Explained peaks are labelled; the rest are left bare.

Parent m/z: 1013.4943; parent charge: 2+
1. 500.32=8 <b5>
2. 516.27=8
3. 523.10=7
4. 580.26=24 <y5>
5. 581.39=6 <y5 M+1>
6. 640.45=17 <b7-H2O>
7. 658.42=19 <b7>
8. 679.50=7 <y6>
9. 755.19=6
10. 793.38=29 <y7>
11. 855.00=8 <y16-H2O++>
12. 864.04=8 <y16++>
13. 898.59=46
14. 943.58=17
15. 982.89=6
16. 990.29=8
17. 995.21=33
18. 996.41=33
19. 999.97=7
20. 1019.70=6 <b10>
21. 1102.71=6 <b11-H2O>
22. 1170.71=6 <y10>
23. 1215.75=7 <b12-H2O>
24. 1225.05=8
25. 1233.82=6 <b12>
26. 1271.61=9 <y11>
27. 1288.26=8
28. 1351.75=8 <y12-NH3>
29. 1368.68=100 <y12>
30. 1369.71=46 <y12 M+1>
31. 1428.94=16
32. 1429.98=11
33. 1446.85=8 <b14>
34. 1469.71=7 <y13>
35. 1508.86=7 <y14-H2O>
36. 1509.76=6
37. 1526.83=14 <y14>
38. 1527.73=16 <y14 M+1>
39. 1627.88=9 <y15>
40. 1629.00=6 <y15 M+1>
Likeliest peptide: AVEVTGTPTYTINVGNM[Oxidation]DK
Reliability: 0.99
Chemical formula: C86H140N22O32S; Theoretical neutral mass: 2024.9725 Da; Precursor mass error: +0.8 ppm; Observed mass: 2024.974 Da

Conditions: Species listed for the study: Bathymodiolus thermophilus and Bathymodiolus azoricus. Sample details: material: gill tissue. The proteins were cleaved with trypsin. Fragments were measured at unit resolution, so match them within 0.5 m/z.